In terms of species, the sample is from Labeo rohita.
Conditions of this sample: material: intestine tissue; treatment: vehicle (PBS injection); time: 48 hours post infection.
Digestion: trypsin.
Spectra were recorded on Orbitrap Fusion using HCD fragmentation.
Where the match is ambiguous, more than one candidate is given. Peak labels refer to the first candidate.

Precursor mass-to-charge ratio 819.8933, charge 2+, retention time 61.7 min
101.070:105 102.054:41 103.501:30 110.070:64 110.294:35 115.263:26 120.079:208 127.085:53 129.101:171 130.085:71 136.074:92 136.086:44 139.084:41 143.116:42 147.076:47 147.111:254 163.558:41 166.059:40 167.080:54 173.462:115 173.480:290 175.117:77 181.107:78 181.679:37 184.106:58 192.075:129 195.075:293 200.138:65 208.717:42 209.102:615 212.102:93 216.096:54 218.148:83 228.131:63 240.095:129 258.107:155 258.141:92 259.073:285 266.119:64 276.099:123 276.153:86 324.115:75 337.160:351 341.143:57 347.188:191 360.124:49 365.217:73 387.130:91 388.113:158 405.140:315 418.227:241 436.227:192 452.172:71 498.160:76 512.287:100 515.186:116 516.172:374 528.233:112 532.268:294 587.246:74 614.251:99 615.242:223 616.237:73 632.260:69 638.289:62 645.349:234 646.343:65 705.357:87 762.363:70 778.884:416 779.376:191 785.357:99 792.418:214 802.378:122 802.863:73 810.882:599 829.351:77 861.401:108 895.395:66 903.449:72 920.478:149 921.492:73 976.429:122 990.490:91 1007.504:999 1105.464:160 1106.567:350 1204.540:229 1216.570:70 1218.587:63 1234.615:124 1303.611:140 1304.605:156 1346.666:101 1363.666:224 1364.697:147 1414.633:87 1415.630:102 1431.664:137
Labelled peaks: 101.070 -> a1, 102.054 -> imm. E, 120.079 -> imm. F, 129.101 -> y1-H2O, 130.085 -> y1-NH3, 147.111 -> y1, 200.138 -> internal QV-CO, 212.102 -> b2-CH4SO, 216.096 -> internal SQ, 228.131 -> internal QV, 240.095 -> internal EQ-H2O, 258.107 -> internal EQ, 258.141 -> y2-H2O, 259.073 -> b2-NH3, 276.099 -> b2, 276.153 -> y2, 341.143 -> b3-CH4SO, 347.188 -> y3, 387.130 -> b3-H2O, 388.113 -> b3-NH3, 405.140 -> b3, 418.227 -> y4, 515.186 -> b4-H2O, 516.172 -> b4-NH3, 532.268 -> y5, 614.251 -> b5-H2O, 615.242 -> b5-NH3, 632.260 -> b5, 645.349 -> y6, 792.418 -> y7, 810.882 -> p-H2O 2+, 829.351 -> b7-H2O, 903.449 -> y8-NH3, 920.478 -> y8, 990.490 -> y9-NH3, 1007.504 -> y9, 1106.567 -> y10, 1234.615 -> y11, 1346.666 -> y12-NH3, 1363.666 -> y12
Suggested sequence: QM[Oxidation]EQVSQFLNAAEK [almost certain, 99%]
Calculated mass: 1637.7719 Da
Precursor mass error: +0.1 ppm
Backbone bonds with an ion: 12 of 13
Apparently also in the isolation window: AHQVVEDGYEFFAK [z=2] - 209.102 -> b2, 218.148 -> y2, 337.160 -> b3, 365.217 -> y3, 436.227 -> b4, 861.401 -> y7, 976.429 -> y8, 1204.540 -> y10, 1303.611 -> y11, 1431.664 -> y12